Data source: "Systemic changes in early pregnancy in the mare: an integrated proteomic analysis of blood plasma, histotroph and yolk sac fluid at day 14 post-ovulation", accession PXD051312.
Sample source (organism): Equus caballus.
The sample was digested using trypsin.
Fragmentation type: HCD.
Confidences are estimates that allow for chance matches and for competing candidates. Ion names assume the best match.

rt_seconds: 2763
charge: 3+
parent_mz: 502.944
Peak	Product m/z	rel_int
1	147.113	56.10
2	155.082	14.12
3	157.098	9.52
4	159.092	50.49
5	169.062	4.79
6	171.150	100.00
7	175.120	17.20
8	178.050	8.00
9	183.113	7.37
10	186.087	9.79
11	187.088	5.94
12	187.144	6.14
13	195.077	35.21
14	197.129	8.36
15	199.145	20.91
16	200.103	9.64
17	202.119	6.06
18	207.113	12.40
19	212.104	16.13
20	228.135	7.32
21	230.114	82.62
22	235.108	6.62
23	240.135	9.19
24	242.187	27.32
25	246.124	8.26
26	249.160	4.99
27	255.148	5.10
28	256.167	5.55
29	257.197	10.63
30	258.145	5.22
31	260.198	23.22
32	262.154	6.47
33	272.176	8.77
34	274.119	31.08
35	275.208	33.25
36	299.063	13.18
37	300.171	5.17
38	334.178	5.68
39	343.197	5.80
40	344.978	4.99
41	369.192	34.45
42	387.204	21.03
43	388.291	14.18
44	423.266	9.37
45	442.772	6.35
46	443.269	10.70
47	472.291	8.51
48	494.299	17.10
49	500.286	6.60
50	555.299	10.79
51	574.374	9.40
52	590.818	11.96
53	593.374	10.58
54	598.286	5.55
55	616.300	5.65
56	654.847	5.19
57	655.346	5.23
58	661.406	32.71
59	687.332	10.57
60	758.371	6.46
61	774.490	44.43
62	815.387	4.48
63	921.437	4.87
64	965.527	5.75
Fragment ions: 147.113 -> y1, 260.198 -> y2, 423.266 -> y3, 494.299 -> y4, 593.374 -> y5, 965.527 -> y8, 555.299 -> y10++, 590.818 -> y11++, 654.847 -> y13++, 199.145 -> b2, 256.167 -> b3, 242.187 -> y2-H2O, 171.150 -> a2, 200.103 -> int(GAA), 228.135 -> int(VGA), 334.178 -> int(VAY), 655.346 -> y13++ isotope
Assignment: VVGAAGSDEKVAYLK
Reliability: 99%
Modifications: none
Matched intensity: 33%
Bonds covered: 10 of 14
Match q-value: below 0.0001
Protein match: Prostaglandin reductase 1 (PTGR1, A0A9L0S2F1)
Probably mixed in: TQLSWLKK (2+, m/z 502.30): 230.114 -> b2, 275.208 -> y2, 343.197 -> b3, 388.291 -> y3, 574.374 -> y4, 661.406 -> y5, 774.490 -> y6